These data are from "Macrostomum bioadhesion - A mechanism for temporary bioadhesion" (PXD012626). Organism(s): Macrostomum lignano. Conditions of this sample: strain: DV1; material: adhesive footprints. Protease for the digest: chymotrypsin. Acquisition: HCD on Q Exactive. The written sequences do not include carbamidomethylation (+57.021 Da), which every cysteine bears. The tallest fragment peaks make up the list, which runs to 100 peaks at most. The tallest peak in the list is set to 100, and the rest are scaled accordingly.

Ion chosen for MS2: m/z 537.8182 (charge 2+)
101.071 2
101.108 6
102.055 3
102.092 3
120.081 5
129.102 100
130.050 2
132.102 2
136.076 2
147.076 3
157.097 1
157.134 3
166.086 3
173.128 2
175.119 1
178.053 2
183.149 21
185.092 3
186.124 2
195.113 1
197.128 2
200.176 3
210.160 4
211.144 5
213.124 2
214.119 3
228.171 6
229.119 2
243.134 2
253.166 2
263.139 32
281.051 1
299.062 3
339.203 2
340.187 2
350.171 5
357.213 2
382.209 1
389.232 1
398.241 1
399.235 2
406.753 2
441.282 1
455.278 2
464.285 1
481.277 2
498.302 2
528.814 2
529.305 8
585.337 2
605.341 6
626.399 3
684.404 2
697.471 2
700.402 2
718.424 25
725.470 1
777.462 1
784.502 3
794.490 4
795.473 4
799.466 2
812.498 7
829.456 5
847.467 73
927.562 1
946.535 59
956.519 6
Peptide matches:
1. KVEIRVSPF (99%)
Elemental formula: C50H83N13O13 | Precursor error: -1.4 ppm | Explained intensity: 62% | Backbone bonds with an ion: 8 of 8 | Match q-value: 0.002 | Specificity: one end was not made by the enzyme
Peaks accounted for:
| m/z | ion |
|---|---|
| 166.086 | y(1) |
| 263.139 | y(2) |
| 350.171 | y(3) |
| 605.341 | y(5) |
| 718.424 | y(6) |
| 847.467 | y(7) |
| 946.535 | y(8) |
| 228.171 | b(2) |
| 357.213 | b(3) |
| 626.399 | b(5) |
| 725.470 | b(6) |
| 812.498 | b(7) |
| 406.753 | b(7)++ |
| 455.278 | b(8)++ |
| 829.456 | y(7)-H2O |
| 210.160 | b(2)-H2O |
| 211.144 | b(2)-NH3 |
| 339.203 | b(3)-H2O |
| 340.187 | b(3)-NH3 |
| 794.490 | b(7)-H2O |
| 795.473 | b(7)-NH3 |
| 398.241 | b(7)-NH3++ |
| 101.108 | a(1) |
| 200.176 | a(2) |
| 697.471 | a(6) |
| 784.502 | a(7) |
| 528.814 | precursor-H2O++ |
| 529.305 | precursor-NH3++ |
| 157.097 | int SP-CO |
| 185.092 | int SP |
| 229.119 | int VE |
| 243.134 | int EI |
| 399.235 | int EIR |
| 498.302 | int VEIR |
| 102.055 | E immonium |
| 120.081 | F immonium |